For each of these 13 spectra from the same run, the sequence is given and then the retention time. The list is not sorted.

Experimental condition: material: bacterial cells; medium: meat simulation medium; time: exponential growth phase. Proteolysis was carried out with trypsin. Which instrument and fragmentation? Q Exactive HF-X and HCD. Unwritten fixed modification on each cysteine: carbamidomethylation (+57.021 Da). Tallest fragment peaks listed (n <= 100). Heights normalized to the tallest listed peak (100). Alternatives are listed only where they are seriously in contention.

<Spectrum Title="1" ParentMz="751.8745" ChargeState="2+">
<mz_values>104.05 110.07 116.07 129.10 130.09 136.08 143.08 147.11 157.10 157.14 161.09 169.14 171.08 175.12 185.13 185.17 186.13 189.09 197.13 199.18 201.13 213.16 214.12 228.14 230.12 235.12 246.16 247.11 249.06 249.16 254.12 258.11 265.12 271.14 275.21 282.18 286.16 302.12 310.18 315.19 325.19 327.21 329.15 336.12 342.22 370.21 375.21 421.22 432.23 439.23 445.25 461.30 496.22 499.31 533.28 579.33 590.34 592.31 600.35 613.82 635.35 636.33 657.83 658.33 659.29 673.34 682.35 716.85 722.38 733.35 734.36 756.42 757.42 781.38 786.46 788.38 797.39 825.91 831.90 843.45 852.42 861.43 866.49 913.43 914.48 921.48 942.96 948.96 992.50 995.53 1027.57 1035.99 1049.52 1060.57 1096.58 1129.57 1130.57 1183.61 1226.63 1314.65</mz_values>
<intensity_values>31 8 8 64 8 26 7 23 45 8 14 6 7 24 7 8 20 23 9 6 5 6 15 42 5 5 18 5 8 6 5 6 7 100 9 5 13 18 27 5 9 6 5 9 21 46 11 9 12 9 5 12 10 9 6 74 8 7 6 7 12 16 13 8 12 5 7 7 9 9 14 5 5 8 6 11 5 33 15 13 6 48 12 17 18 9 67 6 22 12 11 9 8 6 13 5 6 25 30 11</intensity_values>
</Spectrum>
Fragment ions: immonium M at 104.05 | y1-H2O at 129.10 | y1-NH3 at 130.09 | immonium Y at 136.08 | y1 at 147.11 | a2 at 161.09 | b2-H2O at 171.08 | b2 at 189.09 | y2 at 275.21 | b3-H2O at 302.12 | y3 at 461.30 | y4 at 590.34 | y9^2 at 592.31 | y10^2 at 657.83 | y6 at 866.49 | y7 at 995.53 | y8 at 1096.58 | y9 at 1183.61 | y10 at 1314.65
Best match: STMSTEIYEWKK (firm, 99%)
RT: 42.3 min

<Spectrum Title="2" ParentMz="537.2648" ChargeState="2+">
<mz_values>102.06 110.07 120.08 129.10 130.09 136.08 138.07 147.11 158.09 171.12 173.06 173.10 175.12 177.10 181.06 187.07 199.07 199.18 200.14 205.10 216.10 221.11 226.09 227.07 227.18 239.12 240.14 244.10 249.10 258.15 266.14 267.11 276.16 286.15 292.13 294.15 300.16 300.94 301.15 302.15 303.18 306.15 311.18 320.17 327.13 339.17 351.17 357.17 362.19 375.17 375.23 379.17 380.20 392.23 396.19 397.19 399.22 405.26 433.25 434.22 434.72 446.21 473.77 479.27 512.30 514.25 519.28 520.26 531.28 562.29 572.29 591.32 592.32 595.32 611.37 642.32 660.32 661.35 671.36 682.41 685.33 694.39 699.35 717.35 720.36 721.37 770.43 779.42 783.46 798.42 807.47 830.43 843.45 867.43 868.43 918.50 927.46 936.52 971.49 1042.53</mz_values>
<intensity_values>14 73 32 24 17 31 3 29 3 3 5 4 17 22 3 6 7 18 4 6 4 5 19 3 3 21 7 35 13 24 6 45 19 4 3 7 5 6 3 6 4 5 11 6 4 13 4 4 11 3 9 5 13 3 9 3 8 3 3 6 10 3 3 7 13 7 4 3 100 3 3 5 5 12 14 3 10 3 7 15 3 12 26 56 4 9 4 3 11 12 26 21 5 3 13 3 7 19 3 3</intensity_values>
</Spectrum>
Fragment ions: a1 at 102.06 | y1-NH3 at 158.09 | y1 at 175.12 | a2 at 216.10 | b2-H2O at 226.09 | b2-NH3 at 227.07 | b2 at 244.10 | y4^2 at 266.14 | y2-NH3 at 286.15 | internal LGE at 300.16 | y2 at 303.18 | b3-H2O at 339.17 | b4-H2O at 396.19 | y3 at 434.22 | y4-NH3 at 514.25 | y4 at 531.28 | y5-H2O at 642.32 | y5 at 660.32 | y6 at 717.35 | y7 at 830.43 | y8-NH3 at 927.46
Best match: ENLGEPMQR (firm, 99%)
Probably mixed in: HEIVGYVEK (2+), giving y1 at 147.11 | b2 at 267.11 | y2 at 276.16 | y3 at 375.23 | b3 at 380.20 | b4 at 479.27 | y5 at 595.32 | y6 at 694.39 | b6 at 699.35 | b7 at 798.42 | y7 at 807.47 | y8 at 936.52
RT: 32.2 min

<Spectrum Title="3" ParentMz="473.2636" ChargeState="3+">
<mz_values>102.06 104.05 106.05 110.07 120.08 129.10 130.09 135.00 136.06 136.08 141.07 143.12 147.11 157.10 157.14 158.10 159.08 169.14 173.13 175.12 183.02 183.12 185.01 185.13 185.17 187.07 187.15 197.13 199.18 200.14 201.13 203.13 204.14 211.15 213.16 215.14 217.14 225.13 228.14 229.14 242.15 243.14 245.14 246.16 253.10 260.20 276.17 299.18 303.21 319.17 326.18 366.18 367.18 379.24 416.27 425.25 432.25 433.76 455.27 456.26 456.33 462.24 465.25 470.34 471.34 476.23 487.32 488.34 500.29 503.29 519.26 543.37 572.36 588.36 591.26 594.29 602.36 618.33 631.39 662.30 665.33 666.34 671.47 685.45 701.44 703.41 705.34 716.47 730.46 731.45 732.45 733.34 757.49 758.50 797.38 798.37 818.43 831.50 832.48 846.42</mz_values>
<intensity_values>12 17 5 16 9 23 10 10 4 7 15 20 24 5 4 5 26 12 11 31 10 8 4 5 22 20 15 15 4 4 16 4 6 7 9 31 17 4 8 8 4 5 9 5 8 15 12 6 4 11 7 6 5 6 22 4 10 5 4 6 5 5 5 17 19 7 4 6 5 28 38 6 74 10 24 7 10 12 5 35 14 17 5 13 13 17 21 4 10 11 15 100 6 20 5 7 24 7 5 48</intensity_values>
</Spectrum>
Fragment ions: immonium F at 120.08 | y1-NH3 at 158.10 | y1 at 175.12 | internal GGI at 228.14 | y2-NH3 at 229.14 | internal GIA at 242.15 | y2 at 246.16 | y4 at 416.27 | y5-NH3 at 456.26 | y6 at 572.36 | b5 at 591.26 | b6 at 662.30 | y7 at 685.45 | a7 at 705.34 | b7 at 733.34 | a8 at 818.43 | b8 at 846.42
Best match: RFGDDAAIVGGIAR (firm, 99%)
RT: 44.1 min

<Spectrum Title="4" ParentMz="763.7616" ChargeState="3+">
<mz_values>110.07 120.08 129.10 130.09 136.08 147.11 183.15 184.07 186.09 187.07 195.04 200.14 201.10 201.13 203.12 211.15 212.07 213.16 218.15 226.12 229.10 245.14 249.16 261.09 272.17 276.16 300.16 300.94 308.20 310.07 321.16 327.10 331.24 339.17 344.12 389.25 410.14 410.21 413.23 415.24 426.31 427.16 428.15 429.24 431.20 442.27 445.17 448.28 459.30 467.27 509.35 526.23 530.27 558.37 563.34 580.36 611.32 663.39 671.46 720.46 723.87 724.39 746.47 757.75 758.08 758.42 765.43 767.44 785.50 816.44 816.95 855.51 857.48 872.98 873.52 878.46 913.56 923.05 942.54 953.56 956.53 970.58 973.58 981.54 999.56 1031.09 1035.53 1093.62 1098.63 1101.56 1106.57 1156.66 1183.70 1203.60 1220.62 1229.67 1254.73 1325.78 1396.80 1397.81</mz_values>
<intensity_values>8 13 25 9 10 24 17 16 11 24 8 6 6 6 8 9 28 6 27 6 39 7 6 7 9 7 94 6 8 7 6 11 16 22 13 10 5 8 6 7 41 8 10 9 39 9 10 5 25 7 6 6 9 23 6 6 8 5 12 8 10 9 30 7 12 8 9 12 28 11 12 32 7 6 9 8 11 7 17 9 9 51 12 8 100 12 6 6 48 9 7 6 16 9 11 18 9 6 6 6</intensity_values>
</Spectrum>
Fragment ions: immonium H at 110.07 | y1-H2O at 129.10 | y1-NH3 at 130.09 | y1 at 147.11 | internal AGG at 186.09 | y2-H2O at 200.14 | a2 at 201.10 | y2-NH3 at 201.13 | b2-NH3 at 212.07 | y2 at 218.15 | b2 at 229.10 | b3-NH3 at 327.10 | y3 at 331.24 | b3 at 344.12 | b4-H2O at 427.16 | b4-NH3 at 428.15 | internal DTVL at 429.24 | y4-NH3 at 442.27 | b4 at 445.17 | y4 at 459.30 | b5-H2O at 526.23 | y5 at 558.37 | y14^2 at 663.39 | y6 at 671.46 | parent-NH3^3 at 758.08 | y16^2 at 767.44 | y7 at 785.50 | y18^2 at 873.52 | y8 at 913.56 | y19^2 at 923.05 | y9-NH3 at 953.56 | y9 at 970.58 | y20^2 at 973.58 | y21^2 at 1031.09 | b10 at 1035.53 | b11 at 1106.57 | y12 at 1183.70 | b13-NH3 at 1203.60 | b13 at 1220.62 | y13 at 1254.73 | y14 at 1325.78 | y15 at 1396.80 | y15 isotope at 1397.81
Best match: NNDTVLVHAAAGGVGQNLVQIAK (firm, 99%)
RT: 51.0 min

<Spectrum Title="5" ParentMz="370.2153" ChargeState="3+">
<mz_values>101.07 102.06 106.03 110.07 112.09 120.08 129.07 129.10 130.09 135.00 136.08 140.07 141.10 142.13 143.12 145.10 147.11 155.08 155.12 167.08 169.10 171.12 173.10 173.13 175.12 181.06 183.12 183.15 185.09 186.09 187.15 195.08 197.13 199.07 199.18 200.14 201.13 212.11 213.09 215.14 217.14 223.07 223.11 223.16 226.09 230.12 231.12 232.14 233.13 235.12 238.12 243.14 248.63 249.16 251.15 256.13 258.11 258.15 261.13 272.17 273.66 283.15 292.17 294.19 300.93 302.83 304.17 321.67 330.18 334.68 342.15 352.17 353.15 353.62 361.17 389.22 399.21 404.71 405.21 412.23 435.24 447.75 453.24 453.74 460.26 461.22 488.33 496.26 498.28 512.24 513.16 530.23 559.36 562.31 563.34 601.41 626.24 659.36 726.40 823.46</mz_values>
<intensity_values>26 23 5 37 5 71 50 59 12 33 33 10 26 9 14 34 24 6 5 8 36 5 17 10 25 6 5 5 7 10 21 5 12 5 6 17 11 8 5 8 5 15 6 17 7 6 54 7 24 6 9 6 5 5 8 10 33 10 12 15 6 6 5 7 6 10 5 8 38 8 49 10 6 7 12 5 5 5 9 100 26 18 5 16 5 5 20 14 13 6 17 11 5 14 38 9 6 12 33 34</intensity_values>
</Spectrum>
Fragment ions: immonium R-NH3 at 112.09 | immonium Y at 136.08 | y1 at 175.12 | a2 at 187.15 | b2-H2O at 197.13 | b2 at 215.14 | y2 at 272.17 | internal PYK at 389.22 | y6^2 at 412.23 | y3 at 435.24 | y7^2 at 447.75 | internal APYK at 460.26 | y8^2 at 498.28 | y4 at 563.34 | y5 at 726.40 | y6 at 823.46
Best match: ITAPYKYPR (firm, 99%)
RT: 33.3 min

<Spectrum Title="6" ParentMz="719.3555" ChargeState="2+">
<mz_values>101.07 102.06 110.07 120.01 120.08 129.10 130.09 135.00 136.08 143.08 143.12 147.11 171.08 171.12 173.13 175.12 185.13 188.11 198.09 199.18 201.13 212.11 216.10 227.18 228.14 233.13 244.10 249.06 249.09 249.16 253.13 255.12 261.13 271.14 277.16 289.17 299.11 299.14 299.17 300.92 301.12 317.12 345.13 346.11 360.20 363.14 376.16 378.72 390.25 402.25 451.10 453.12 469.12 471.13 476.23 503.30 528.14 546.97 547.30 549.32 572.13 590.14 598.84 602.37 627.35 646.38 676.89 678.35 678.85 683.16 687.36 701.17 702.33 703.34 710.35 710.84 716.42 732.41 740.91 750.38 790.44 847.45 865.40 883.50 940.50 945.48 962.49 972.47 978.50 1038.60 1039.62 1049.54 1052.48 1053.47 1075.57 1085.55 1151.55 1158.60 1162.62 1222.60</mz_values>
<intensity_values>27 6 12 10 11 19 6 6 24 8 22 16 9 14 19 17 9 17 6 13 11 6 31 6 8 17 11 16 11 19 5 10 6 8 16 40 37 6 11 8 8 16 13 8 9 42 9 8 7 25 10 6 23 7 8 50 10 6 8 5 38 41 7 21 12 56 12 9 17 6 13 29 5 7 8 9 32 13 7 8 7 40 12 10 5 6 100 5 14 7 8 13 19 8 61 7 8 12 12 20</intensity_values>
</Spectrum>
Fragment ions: y1 at 175.12 | a2 at 188.11 | b2-H2O at 198.09 | b2 at 216.10 | internal LGG at 228.14 | y3 at 289.17 | b3-CH4SO at 299.14 | b3-H2O at 345.13 | b3-NH3 at 346.11 | b3 at 363.14 | internal M(ox)ID at 376.16 | y4 at 402.25 | b4 at 476.23 | y5 at 503.30 | y6 at 602.37 | parent-CH4SO^2 at 687.36 | parent-H2O^2 at 710.35 | parent-NH3^2 at 710.84 | y7 at 716.42 | y8 at 847.45 | y9 at 962.49 | y10 at 1075.57 | b10-CH4SO at 1085.55 | y11 at 1222.60
Best match: NTM(ox)IDMNVTLGGR (firm, 99%)
Probably mixed in: YILAIDQGTTSTR (2+), giving b2 at 277.16 | b3 at 390.25 | y7 at 750.38 | y9 at 978.50 | y10 at 1049.54 | y11 at 1162.62
RT: 45.8 min

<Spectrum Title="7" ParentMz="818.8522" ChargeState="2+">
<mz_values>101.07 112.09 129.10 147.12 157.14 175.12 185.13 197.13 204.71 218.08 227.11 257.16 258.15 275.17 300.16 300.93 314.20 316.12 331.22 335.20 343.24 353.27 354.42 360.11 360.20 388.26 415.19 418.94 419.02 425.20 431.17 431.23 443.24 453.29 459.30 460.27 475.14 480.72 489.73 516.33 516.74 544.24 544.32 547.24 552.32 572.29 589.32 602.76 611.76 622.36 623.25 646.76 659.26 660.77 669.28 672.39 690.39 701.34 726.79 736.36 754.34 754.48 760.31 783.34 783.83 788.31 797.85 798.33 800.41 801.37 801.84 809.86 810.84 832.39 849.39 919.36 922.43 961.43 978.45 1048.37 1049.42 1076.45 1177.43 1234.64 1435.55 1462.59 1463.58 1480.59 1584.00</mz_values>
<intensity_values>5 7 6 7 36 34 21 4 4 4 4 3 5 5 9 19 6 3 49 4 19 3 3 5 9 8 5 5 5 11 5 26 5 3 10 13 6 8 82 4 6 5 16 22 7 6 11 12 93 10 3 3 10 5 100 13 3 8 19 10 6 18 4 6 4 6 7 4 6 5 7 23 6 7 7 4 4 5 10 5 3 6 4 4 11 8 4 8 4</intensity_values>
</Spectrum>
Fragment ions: immonium R-NH3 at 112.09 | a2 at 157.14 | y1 at 175.12 | b2 at 185.13 | b3 at 300.16 | y2-NH3 at 314.20 | y2 at 331.22 | internal DDE at 360.11 | b4 at 415.19 | y6^2 at 425.20 | y3-NH3 at 443.24 | y3 at 460.27 | internal DDED at 475.14 | y7-H2O^2 at 480.72 | y7^2 at 489.73 | b5 at 544.24 | y8^2 at 547.24 | y4-NH3 at 572.29 | y4 at 589.32 | y9-H2O^2 at 602.76 | y9^2 at 611.76 | b6 at 659.26 | y10-NH3^2 at 660.77 | y10^2 at 669.28 | y5-NH3 at 701.34 | y11^2 at 726.79 | a7 at 760.31 | y12^2 at 783.34 | b7 at 788.31 | parent-H2O^2 at 809.86 | y6 at 849.39 | y7 at 978.45 | y8-NH3 at 1076.45 | b10 at 1177.43 | y11-NH3 at 1435.55 | b12 at 1462.59
Best match: ALDDEDEMEEERR (firm, 99%)
RT: 31.3 min

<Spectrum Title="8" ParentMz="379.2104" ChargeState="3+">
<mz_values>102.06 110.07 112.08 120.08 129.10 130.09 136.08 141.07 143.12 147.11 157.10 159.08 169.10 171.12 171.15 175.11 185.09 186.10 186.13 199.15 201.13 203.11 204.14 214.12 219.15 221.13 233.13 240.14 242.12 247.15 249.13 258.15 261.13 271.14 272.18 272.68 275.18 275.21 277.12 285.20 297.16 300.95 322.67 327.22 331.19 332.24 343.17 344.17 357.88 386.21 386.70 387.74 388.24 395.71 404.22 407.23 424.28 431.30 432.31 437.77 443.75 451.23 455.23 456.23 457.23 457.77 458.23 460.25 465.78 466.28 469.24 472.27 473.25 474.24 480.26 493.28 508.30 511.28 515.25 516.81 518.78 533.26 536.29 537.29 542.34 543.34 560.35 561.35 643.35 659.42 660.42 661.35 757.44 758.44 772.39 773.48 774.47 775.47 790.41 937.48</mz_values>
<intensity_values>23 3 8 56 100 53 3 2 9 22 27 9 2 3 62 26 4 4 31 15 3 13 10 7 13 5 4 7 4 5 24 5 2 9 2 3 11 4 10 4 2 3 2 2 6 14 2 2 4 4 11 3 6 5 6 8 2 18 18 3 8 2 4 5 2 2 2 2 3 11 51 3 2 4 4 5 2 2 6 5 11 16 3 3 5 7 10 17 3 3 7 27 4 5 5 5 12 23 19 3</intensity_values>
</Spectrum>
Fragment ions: immonium E at 102.06 | immonium F at 120.08 | y1-H2O at 129.10 | y1-NH3 at 130.09 | y1 at 147.11 | a2 at 171.15 | y2-H2O at 186.13 | b2 at 199.15 | y2 at 204.14 | y3-NH3 at 258.15 | y3 at 275.18 | y6-NH3^2 at 322.67 | y6^2 at 331.19 | y4-H2O at 386.21 | y7-H2O^2 at 386.70 | y7^2 at 395.71 | y4 at 404.22 | internal KEEA at 458.23 | y8^2 at 469.24 | y5-H2O at 515.25 | y9^2 at 518.78 | y5 at 533.26 | y6-H2O at 643.35 | y7-H2O at 772.39 | y7 at 790.41 | y8 at 937.48
Best match: VVFEKEEAGK (firm, 99%)
Probably mixed in: TTGVNVEVGKK (3+), giving b2 at 203.11 | y2 at 275.21 | y3 at 332.24 | y4 at 431.30 | y5 at 560.35 | y6 at 659.42
RT: 28.1 min

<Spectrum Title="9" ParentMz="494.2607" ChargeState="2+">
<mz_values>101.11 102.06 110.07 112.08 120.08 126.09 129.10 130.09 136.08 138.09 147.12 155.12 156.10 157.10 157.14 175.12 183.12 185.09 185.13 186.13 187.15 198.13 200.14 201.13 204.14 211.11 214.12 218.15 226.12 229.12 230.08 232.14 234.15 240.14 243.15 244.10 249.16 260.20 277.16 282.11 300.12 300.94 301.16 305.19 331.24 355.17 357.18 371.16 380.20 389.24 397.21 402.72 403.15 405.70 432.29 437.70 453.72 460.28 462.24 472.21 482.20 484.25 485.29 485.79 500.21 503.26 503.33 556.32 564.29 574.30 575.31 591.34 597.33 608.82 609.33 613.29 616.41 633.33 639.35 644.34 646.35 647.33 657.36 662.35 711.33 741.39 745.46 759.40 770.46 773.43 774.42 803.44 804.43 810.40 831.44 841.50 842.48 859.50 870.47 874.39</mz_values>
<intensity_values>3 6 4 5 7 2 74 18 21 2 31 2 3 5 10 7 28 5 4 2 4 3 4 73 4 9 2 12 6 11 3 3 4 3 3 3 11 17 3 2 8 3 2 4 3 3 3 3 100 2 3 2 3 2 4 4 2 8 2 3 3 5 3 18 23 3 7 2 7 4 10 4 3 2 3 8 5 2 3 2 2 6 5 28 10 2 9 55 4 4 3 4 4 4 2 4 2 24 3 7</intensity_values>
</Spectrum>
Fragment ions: immonium K at 101.11 | a1 at 102.06 | y1-H2O at 129.10 | y1-NH3 at 130.09 | y1 at 147.12 | internal PS-CO at 157.10 | internal PS at 185.09 | a2 at 201.13 | b2-H2O at 211.11 | b2 at 229.12 | y2 at 260.20 | internal PSD-H2O at 282.11 | internal PSD at 300.12 | internal PSDA at 371.16 | y7^2 at 380.20 | y3 at 389.24 | internal SDAE at 403.15 | y4 at 460.28 | internal PSDAE at 500.21 | y5 at 575.31 | internal PSDAEI at 613.29 | y6-H2O at 644.34 | y6 at 662.35 | y7-H2O at 741.39 | y7 at 759.40
Best match: EVPSDAEIK (firm, 99%)
Probably mixed in: KNEIATLAK (2+), giving y2 at 218.15 | b2 at 243.15 | y3 at 331.24 | y4 at 432.29 | b5 at 556.32 | y6 at 616.41 | b6 at 657.36 | y7 at 745.46 | y8 at 859.50
RT: 31.2 min

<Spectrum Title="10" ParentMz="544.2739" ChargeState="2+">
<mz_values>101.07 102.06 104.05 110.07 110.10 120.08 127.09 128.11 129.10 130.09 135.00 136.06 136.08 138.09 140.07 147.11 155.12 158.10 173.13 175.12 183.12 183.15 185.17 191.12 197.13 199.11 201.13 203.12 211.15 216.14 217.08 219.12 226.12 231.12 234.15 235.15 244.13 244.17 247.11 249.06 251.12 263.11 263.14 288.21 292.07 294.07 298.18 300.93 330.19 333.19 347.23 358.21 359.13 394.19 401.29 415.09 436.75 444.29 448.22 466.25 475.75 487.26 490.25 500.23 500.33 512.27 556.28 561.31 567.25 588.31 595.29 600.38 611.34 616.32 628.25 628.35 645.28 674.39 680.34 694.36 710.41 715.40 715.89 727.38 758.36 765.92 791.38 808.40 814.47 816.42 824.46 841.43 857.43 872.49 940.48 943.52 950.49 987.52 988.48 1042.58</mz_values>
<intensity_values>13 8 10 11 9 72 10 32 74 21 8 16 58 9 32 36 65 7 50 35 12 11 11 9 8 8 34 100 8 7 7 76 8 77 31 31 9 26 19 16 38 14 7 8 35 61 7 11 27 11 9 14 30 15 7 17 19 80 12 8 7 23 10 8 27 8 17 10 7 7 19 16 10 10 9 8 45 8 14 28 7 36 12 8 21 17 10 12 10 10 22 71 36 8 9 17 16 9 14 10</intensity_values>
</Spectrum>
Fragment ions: immonium Q at 101.07 | immonium E at 102.06 | immonium M at 104.05 | immonium F at 120.08 | immonium Y at 136.08 | y1-NH3 at 158.10 | y1 at 175.12 | b2-CH4SO at 183.12 | a2 at 219.12 | b2 at 247.11 | b3 at 394.19 | y3 at 466.25 | parent-CH4SO^2 at 512.27 | y4 at 595.29 | y5 at 694.36 | y6 at 841.43
Best match: M(ox)VFVEQYR (firm, 99%)
RT: 38.4 min

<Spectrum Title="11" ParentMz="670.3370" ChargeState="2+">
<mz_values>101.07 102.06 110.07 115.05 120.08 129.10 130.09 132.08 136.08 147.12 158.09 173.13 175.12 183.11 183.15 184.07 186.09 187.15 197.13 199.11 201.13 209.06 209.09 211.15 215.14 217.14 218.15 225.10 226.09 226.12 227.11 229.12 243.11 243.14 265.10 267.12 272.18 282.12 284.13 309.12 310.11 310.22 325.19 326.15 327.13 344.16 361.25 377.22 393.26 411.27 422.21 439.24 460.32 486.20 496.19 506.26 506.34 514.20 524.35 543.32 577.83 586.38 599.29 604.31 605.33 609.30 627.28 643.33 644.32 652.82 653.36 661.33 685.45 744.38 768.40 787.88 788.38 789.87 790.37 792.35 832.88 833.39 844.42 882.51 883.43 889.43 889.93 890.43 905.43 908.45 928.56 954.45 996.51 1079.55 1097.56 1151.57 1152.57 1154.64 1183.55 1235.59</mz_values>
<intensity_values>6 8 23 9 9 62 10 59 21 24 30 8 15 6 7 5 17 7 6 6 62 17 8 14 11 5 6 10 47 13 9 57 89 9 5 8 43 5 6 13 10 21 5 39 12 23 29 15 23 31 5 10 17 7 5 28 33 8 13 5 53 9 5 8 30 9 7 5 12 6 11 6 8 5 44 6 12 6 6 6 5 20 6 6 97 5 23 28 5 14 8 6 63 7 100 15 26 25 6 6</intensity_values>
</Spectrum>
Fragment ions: immonium Q at 101.07 | immonium E at 102.06 | immonium Y at 136.08 | y1-NH3 at 158.09 | y1 at 175.12 | b2-H2O at 225.10 | b2-NH3 at 226.09 | b2 at 243.11 | b3-H2O at 326.15 | b3-NH3 at 327.13 | b3 at 344.16 | y3 at 377.22 | b4-H2O at 439.24 | y4 at 506.26 | y10-H2O^2 at 604.31 | y5 at 605.33 | parent-H2O^2 at 661.33 | y6 at 768.40 | y7 at 883.43 | y8 at 996.51 | y9-H2O at 1079.55 | y9 at 1097.56
Best match: NQTIDYVETTR (firm, 99%)
RT: 37.4 min

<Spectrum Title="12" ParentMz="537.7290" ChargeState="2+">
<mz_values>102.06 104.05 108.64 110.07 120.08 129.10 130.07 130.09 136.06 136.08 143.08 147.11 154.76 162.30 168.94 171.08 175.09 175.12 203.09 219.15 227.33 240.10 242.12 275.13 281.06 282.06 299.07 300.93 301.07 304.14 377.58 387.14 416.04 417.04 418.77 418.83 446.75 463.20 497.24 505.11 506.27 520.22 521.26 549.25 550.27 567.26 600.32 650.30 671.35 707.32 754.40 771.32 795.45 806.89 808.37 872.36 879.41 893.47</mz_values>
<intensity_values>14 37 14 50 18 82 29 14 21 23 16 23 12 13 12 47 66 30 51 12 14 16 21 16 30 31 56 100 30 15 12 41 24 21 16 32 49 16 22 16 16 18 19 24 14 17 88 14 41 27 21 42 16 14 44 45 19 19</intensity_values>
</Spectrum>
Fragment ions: immonium M at 104.05 | immonium Y at 136.08 | a2 at 175.09 | y1 at 175.12 | b2 at 203.09 | y4-H2O^2 at 275.13 | b3 at 304.14 | y8-H2O^2 at 463.20 | y4-H2O at 549.25 | y4 at 567.26 | y5-CH4SO at 650.30 | y6-CH4SO at 707.32 | y6 at 771.32 | y7-CH4SO at 808.37 | y7 at 872.36 | y8-CH4SO at 879.41
Best match: MATGM(ox)DYNR (firm, 98%)
RT: 24.7 min

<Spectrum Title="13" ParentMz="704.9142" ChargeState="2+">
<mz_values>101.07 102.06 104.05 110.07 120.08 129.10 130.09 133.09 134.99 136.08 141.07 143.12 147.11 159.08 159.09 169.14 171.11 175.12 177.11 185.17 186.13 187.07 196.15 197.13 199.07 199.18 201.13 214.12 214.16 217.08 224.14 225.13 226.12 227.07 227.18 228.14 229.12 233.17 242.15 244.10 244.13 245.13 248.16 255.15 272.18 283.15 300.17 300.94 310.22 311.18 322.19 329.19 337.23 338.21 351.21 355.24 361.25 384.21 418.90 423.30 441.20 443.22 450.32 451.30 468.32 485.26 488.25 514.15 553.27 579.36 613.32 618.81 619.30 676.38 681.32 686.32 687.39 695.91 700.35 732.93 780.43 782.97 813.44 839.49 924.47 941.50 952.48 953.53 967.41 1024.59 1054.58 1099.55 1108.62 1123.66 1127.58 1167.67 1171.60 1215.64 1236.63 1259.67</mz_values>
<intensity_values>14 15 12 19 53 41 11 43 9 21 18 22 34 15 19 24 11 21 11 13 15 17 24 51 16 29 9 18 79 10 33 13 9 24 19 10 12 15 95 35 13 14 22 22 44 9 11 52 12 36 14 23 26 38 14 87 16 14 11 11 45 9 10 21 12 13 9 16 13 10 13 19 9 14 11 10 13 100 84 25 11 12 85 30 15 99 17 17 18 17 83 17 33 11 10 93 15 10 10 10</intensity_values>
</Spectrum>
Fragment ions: a1 at 101.07 | immonium F at 120.08 | immonium Y at 136.08 | y1 at 175.12 | internal LL-CO at 199.18 | a2 at 214.16 | b2-H2O at 224.14 | b2-NH3 at 225.13 | internal LL at 227.18 | b2 at 242.15 | internal QLS-H2O at 311.18 | y2 at 322.19 | internal QLS at 329.19 | b3-H2O at 337.23 | b3-NH3 at 338.21 | b3 at 355.24 | b4-H2O at 450.32 | b4-NH3 at 451.30 | b4 at 468.32 | y3 at 485.26 | b5-NH3 at 579.36 | y4 at 613.32 | parent-H2O^2 at 695.91 | y5 at 700.35 | y6 at 813.44 | y7-NH3 at 924.47 | y7 at 941.50 | y8 at 1054.58 | y9 at 1167.67
Best match: QLLLQLSQYFR (firm, 99%)
RT: 62.6 min